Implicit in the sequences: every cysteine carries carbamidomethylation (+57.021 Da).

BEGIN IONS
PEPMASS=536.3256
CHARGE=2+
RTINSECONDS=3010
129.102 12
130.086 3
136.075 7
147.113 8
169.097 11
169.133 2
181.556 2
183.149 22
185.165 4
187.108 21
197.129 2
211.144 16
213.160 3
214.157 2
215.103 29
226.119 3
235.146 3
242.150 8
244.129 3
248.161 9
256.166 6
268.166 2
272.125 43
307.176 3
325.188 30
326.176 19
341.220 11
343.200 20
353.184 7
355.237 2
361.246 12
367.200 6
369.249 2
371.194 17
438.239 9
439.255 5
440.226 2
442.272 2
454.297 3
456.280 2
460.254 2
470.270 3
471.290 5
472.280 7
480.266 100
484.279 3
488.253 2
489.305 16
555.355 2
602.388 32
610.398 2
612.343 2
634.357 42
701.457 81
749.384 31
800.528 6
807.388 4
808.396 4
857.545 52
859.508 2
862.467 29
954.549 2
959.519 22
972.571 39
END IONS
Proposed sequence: VDGVVIQLTK - firm
Formula: C48H86N12O15
Calculated monoisotopic mass: 1070.6336 Da
Precursor error: +2.9 ppm
Cleavages seen: 9 of 9
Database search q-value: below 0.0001
Protein's organism: Homo sapiens
Stretches of unproven order: none
Interpreted peaks:
| m/z | ion |
|---|---|
| 129.102 | y(1)-H2O |
| 130.086 | y(1)-NH3 |
| 147.113 | y(1) |
| 185.165 | int(VI-CO) |
| 187.108 | a(2) |
| 213.160 | int(VI) |
| 214.157 | int(IQ-CO) |
| 215.103 | b(2) |
| 242.150 | int(IQ) |
| 244.129 | a(3) |
| 248.161 | y(2) |
| 256.166 | int(GVV) |
| 272.125 | b(3) |
| 341.220 | int(VIQ) |
| 343.200 | a(4) |
| 353.184 | b(4)-H2O |
| 355.237 | int(IQL) |
| 361.246 | y(3) |
| 369.249 | int(GVVI) |
| 371.194 | b(4) |
| 456.280 | int(IQLT) |
| 471.290 | y(4)-H2O |
| 472.280 | y(4)-NH3 |
| 489.305 | y(4) |
| 602.388 | y(5) |
| 701.457 | y(6) |
| 800.528 | y(7) |
| 857.545 | y(8) |
| 972.571 | y(9) |

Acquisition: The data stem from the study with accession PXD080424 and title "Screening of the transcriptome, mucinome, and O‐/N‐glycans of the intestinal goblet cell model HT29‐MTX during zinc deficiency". The sample was sourced from Homo sapiens. Cleavage enzyme: trypsin. Setup: Orbitrap Eclipse, HCD.